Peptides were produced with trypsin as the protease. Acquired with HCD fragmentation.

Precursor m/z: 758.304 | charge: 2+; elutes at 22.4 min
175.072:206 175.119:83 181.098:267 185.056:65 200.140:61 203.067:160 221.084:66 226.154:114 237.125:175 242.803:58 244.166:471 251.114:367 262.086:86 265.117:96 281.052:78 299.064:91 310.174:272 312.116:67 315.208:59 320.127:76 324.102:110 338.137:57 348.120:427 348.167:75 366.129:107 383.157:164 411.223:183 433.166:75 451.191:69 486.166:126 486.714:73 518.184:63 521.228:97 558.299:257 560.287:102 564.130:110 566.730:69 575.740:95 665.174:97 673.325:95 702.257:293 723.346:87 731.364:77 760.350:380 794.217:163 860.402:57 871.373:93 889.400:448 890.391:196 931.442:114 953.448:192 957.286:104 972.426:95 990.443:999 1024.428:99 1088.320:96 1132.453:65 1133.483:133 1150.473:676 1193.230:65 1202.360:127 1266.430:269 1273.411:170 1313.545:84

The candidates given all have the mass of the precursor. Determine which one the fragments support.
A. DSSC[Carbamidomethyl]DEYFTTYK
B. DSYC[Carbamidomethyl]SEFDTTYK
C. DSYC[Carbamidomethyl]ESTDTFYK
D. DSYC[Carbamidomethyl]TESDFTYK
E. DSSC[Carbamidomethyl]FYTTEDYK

Answer: D
The b and y ions that match come to 4 for A, 8 for B, 9 for C, 12 for D and 3 for E.

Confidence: 0.99
Fragment ions:
m/z 175.072: a2
m/z 185.056: b2-18
m/z 203.067: b2
m/z 237.125: int(TY-28)
m/z 262.086: int(C[Carbamidomethyl]T)
m/z 265.117: int(TY)
m/z 310.174: y2
m/z 324.102: int(YC[Carbamidomethyl])
m/z 338.137: a3
m/z 348.120: b3-18
m/z 366.129: b3
m/z 411.223: y3
m/z 486.714: y8-18^2+
m/z 558.299: y4
m/z 566.730: y9-18^2+
m/z 575.740: y9^2+
m/z 673.325: y5
m/z 760.350: y6
m/z 871.373: y7-18
m/z 889.400: y7
m/z 972.426: y8-18
m/z 990.443: y8
m/z 1132.453: y9-18
m/z 1150.473: y9
m/z 1313.545: y10